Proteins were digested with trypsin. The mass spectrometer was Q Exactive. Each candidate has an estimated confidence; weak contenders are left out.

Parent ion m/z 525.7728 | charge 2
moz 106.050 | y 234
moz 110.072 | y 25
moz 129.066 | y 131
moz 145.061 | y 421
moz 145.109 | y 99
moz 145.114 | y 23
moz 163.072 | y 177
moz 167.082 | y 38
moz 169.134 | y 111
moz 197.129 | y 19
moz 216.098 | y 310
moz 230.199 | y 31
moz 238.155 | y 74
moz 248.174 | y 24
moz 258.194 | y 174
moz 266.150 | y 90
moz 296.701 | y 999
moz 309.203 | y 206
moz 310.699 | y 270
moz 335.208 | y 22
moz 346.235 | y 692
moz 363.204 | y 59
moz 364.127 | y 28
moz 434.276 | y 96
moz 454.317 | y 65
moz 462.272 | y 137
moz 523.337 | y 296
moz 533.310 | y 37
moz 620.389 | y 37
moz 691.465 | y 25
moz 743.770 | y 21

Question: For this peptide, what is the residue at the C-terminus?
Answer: S (serine).

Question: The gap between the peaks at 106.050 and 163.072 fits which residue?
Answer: The interval measures 57.022 and matches glycine (G), residue mass 57.021.

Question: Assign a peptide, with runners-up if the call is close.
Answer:
#1 (+144.10)-LPVS(+79.97)PVAGS [very strong, 99%]

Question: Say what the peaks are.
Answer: y1 at 106.050 | y2-H2O at 145.061 | cleaved tag at 145.109 | y2 at 163.072 | y3-H2O at 216.098 | a1 at 230.199 | b1 at 258.194 | internal-PVS(+79.97) at 364.127 | b3 at 454.317 | b4-H3PO4 at 523.337 | b5-H3PO4 at 620.389

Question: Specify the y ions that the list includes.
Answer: y1 and y2.